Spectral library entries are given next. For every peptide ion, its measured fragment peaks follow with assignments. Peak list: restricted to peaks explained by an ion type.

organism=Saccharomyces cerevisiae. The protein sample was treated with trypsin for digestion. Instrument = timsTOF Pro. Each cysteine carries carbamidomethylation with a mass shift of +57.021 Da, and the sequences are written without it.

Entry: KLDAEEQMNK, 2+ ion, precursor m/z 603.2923
* 520.2564 | 2 y_4
* 686.3352 | 1 b_6
* 778.3389 | 1 y_6
* 814.3922 | 1 b_7
* 964.4023 | 7 y_8
* 1077.4905 | 3 y_9
* 1205.5802 | 100 prec
Posterior probability: 99%